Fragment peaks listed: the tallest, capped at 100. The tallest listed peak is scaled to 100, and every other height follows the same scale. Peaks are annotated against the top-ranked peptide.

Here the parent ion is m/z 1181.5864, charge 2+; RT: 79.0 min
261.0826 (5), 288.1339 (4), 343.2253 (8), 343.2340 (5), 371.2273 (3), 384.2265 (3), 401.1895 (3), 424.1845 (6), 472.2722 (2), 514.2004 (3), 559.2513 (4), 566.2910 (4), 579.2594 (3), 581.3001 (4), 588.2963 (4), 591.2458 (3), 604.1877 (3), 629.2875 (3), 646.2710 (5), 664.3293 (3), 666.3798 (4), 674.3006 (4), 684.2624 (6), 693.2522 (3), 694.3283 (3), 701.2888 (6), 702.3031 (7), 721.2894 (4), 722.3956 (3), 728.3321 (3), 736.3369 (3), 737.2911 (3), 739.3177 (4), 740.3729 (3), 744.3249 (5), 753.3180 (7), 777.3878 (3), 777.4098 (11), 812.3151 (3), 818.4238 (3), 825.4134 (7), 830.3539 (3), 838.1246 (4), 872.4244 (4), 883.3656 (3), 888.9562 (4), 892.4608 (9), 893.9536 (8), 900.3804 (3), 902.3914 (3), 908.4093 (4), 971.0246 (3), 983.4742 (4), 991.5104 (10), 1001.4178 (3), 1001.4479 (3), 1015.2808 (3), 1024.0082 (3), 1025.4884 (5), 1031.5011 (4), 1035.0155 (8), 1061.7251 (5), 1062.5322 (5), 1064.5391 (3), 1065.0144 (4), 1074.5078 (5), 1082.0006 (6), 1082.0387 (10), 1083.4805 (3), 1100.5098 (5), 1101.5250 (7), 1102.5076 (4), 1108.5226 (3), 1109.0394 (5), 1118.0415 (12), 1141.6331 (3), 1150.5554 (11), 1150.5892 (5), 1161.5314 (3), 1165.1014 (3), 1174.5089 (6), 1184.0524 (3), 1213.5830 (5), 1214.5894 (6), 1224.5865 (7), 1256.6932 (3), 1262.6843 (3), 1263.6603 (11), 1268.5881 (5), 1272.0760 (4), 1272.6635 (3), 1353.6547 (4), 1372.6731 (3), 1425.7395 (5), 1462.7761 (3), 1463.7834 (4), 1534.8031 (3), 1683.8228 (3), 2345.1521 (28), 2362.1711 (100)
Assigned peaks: y3 +PVK at 343.2340, y4 +E at 472.2722, y7 +GFT at 777.4098, y9 +VD at 991.5104, y10 +A at 1062.5322, y12 +LS at 1262.6843, y14 +TV at 1462.7761, b3 +FFE at 424.1845, b5 +YN at 701.2888, b7 +QA at 900.3804, b8 +T at 1001.4479, b9 +V at 1100.5098, b10 +L at 1213.5830, y11-H2O^2 at 566.2910, b5-NH3 at 684.2624, b6-NH3 at 812.3151, b7-NH3 at 883.3656, b9-NH3 at 1083.4805, b12-H2O at 1353.6547, b10 M+1 at 1214.5894, y14 M+1 at 1463.7834
ID: FFEYNQATVLSAVDGFTEPVK
Reliability: 99%
PTMs: none
Elemental formula: C110H160N24O34
Calculated monoisotopic mass: 2361.1529 Da
Precursor error: +2.3 ppm
Intensity explained: 17%
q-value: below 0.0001
Taxon: Flavobacterium johnsoniae
Measured neutral mass: 2361.158 Da
Stretches of unproven order: F1-E3, Y4-N5, Q6-A7, V13-D14, G15-T17, P19-K21

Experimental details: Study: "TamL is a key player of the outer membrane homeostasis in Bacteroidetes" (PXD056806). The sample comes from Flavobacterium johnsoniae. Sample conditions: medium: CYE medium. Digest: trypsin. Spectra were acquired on timsTOF Pro.